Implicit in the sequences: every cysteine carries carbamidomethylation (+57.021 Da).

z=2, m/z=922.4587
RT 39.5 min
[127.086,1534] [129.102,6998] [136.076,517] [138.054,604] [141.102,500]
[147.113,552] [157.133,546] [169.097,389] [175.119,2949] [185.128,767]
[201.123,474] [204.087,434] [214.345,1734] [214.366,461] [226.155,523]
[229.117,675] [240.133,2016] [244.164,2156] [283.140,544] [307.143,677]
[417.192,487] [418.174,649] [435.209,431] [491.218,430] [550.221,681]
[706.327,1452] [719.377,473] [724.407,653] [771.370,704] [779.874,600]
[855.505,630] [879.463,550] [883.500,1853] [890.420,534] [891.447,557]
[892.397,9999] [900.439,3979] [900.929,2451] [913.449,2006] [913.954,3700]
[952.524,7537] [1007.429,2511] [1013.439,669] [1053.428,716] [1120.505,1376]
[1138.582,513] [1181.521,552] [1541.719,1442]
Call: ALTPANRLN[+0.9840]GEGGLCGSR
Est. probability: 0.90
Intensity explained: 55% | Backbone bonds with an ion: 7 of 17 | Neutral mass: 1842.903 Da
Annotated peaks:
[127.086,1534][none] [129.102,6998][none] [136.076,517][none] [138.054,604][none] [141.102,500][internal-PA-28]
[147.113,552][none] [157.133,546][a2] [169.097,389][internal-PA] [175.119,2949][y1] [185.128,767][b2]
[201.123,474][internal-LN[+0.9840]-28] [204.087,434][none] [214.345,1734][none] [214.366,461][none] [226.155,523][none]
[229.117,675][internal-LN[+0.9840]] [240.133,2016][none] [244.164,2156][none] [283.140,544][internal-PAN] [307.143,677][none]
[417.192,487][none] [418.174,649][internal-LCGS] [435.209,431][none] [491.218,430][none] [550.221,681][none]
[706.327,1452][y7] [719.377,473][none] [724.407,653][b7] [771.370,704][y15-17^2] [779.874,600][y15^2]
[855.505,630][none] [879.463,550][none] [883.500,1853][none] [890.420,534][none] [891.447,557][none]
[892.397,9999][y9] [900.439,3979][none] [900.929,2451][none] [913.449,2006][prec-18^2] [913.954,3700][prec-17^2]
[952.524,7537][b9] [1007.429,2511][y10] [1013.439,669][none] [1053.428,716][none] [1120.505,1376][y11]
[1138.582,513][b11] [1181.521,552][none] [1541.719,1442][y15-17]

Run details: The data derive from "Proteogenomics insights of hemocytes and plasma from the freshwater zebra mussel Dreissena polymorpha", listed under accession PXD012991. Taxonomy: Dreissena polymorpha. Proteolysis: trypsin. Instrument | Q Exactive.